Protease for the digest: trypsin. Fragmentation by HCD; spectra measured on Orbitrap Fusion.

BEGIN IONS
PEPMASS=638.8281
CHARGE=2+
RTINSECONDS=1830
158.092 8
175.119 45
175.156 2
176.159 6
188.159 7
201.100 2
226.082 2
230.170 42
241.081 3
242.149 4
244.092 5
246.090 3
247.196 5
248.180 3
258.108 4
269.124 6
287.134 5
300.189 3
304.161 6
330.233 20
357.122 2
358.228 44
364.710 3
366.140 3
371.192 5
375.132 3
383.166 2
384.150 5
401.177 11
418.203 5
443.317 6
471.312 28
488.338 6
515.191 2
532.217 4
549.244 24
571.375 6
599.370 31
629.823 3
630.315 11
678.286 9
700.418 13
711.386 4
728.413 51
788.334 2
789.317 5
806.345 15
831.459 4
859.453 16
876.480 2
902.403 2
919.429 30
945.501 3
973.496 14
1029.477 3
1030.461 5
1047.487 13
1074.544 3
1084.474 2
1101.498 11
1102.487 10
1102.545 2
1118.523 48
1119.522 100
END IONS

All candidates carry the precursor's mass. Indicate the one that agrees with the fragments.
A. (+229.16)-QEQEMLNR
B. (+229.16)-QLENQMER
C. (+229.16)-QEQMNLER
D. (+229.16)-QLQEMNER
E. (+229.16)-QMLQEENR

Candidate D: (+229.16)-QLQEMNER.

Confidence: high, 99%
Annotation: 158.09 y1-NH3, 175.12 y1, 226.08 int(NE-H2O), 230.17 intact tag, 242.15 int(LQ), 244.09 int(NE), 246.09 int(MN), 258.11 int(QE), 287.13 y2-NH3, 304.16 y2, 330.23 a1, 357.12 int(EMN-H2O), 358.23 b1, 371.19 int(LQE), 375.13 int(EMN), 401.18 y3-NH3, 418.20 y3, 443.32 a2, 471.31 b2, 532.22 y4-NH3, 549.24 y4, 571.38 a3, 599.37 b3, 629.82 precursor-H2O^2, 630.32 precursor-NH3^2, 678.29 y5, 700.42 a4, 711.39 b4-NH3, 728.41 b4, 788.33 y6-H2O, 789.32 y6-NH3, 806.35 y6, 831.46 a5, 859.45 b5, 902.40 y7-NH3, 919.43 y7, 945.50 a6, 973.50 b6, 1074.54 a7, 1102.55 b7